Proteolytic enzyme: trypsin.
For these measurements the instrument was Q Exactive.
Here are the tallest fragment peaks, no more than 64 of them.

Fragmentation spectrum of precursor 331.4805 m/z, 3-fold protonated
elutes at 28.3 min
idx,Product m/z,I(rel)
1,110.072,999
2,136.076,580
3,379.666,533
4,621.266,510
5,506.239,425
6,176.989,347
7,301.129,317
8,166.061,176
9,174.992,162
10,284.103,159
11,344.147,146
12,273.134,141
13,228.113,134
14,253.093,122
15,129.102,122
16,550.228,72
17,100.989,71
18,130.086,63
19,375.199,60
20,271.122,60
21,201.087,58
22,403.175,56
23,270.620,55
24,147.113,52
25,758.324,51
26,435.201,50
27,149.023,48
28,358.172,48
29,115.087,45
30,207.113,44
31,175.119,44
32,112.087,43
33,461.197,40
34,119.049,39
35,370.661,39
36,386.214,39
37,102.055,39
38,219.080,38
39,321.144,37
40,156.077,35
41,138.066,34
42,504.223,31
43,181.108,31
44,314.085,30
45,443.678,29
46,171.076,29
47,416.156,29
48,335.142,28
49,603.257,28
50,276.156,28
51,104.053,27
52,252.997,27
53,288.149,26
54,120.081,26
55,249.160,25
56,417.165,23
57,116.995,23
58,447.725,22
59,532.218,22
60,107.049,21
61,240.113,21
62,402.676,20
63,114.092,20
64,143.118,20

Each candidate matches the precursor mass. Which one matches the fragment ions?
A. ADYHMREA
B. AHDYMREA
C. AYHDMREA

Best fit: C
Compare the matched b and y ions: 3 for A, 3 for B and 6 for C.

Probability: 0.99
Fragment annotation: 102.055 = Imm-E | 104.053 = Imm-M | 110.072 = Imm-H | 112.087 = Imm-R-17 | 136.076 = Imm-Y | 201.087 = y2-18 | 207.113 = a2 | 253.093 = HD internal | 273.134 = YH-28 internal | 288.149 = MR internal | 301.129 = YH internal | 358.172 = y3-17 | 370.661 = y6-18(2+) | 375.199 = y3 | 379.666 = y6(2+) | 403.175 = DMR internal | 416.156 = YHD internal | 443.678 = b7-17(2+) | 461.197 = y7(2+) | 506.239 = y4 | 532.218 = DMRE internal | 603.257 = y5-18 | 621.266 = y5 | 758.324 = y6